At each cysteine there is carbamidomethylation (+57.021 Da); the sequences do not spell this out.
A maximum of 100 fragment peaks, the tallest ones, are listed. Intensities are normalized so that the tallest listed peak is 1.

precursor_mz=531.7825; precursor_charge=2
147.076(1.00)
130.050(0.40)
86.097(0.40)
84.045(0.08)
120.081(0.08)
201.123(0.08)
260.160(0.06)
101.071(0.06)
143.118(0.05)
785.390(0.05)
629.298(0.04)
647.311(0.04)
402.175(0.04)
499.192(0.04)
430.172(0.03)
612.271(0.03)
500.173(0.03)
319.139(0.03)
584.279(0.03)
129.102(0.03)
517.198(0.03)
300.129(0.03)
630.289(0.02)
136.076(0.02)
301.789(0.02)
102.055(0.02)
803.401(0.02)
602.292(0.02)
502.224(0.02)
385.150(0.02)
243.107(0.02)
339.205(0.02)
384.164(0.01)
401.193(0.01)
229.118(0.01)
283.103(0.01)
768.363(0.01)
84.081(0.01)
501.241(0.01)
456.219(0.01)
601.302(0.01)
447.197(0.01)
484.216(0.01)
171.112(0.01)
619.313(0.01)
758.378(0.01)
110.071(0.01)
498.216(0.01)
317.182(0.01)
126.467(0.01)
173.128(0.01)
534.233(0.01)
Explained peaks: 147.08 y1, 260.16 y2, 317.18 y3, 243.11 b2, 300.13 b3, 447.20 b4, 534.23 b5, 647.31 b6, 803.40 b8, 130.05 y1-NH3, 283.10 b3-NH3, 430.17 b4-NH3, 517.20 b5-NH3, 629.30 b6-H2O, 630.29 b6-NH3, 785.39 b8-H2O, 101.07 a1, 619.31 a6, 143.12 internal-GI-CO, 171.11 internal-GI, 173.13 internal-SL-CO, 201.12 internal-SL, 319.14 internal-NGF, 84.05 imm(Q-NH3), 86.10 imm(L/I), 120.08 imm(F)
Possible sequences: {"QNGFSLVGIQ": "99%"}
PTMs: none
Formula: C47H75N13O15
Source protein: Fimbrin (SMACR_06170, A0A8S8ZRL9)
Protein positions: 490-499
Order not shown by the fragments: Q1-N2

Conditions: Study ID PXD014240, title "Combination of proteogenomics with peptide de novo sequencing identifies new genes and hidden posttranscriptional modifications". Sample: Sordaria macrospora. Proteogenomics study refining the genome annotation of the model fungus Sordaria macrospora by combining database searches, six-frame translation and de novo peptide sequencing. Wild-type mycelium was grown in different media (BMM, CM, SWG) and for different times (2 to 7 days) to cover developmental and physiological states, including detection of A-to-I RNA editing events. Sample conditions: strain: R19027 (wild type); genotype: wild type; genome: PRJNA391581; material: mycelium; time: 7 days; medium: BMM liquid medium; method: trypsin digestion, pH 8. Digestion was done with trypsin.